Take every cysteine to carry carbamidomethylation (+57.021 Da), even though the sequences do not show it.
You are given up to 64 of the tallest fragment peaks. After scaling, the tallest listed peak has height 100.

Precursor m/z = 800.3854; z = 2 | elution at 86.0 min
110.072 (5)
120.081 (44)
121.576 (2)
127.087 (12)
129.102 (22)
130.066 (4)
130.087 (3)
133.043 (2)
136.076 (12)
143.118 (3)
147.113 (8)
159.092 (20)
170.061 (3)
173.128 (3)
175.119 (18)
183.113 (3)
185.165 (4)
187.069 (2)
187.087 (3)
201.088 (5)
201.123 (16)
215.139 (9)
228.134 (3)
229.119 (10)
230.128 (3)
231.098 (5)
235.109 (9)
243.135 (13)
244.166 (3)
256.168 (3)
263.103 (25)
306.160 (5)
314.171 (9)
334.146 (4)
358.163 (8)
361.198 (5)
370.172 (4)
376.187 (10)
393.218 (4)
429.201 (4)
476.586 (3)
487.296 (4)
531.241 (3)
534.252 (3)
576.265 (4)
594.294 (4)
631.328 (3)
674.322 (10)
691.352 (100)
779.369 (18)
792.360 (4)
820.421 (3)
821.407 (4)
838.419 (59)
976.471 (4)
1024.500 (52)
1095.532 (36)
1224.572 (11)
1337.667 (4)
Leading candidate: FDLEAWFPGSGAFR, 0.99
Formula: C77H102N18O20; Calculated monoisotopic mass: 1598.7518 Da; Mass error: +2.8 ppm; Cleavages seen: 9 of 13; From protein: serine--tRNA ligase (DPMN_004336, A0A9D4MSH3); Protein positions: 377-390; Organism: Dreissena polymorpha
Peak annotations:
* 175.12 = y1
* 393.22 = y3
* 594.29 = y6
* 691.35 = y7
* 838.42 = y8
* 1024.50 = y9
* 1095.53 = y10
* 1224.57 = y11
* 1337.67 = y12
* 263.10 = b2
* 376.19 = b3
* 576.27 = b5
* 674.32 = y7-NH3
* 820.42 = y8-H2O
* 821.41 = y8-NH3
* 235.11 = a2
* 201.09 = int. EA
* 201.12 = int. DL-CO
* 215.14 = int. LE-CO
* 229.12 = int. DL
* 243.14 = int. LE
* 314.17 = int. LEA
* 358.16 = int. DLE
* 370.17 = int. PGSGA
* 120.08 = imm. F
* 159.09 = imm. W

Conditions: Origin (species): Dreissena polymorpha. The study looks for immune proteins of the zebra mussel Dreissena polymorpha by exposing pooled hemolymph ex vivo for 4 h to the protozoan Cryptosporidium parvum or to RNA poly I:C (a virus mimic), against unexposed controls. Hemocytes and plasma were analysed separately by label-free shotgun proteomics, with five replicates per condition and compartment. The peptides result from digestion with trypsin. Mass spectrometer: Q Exactive HF.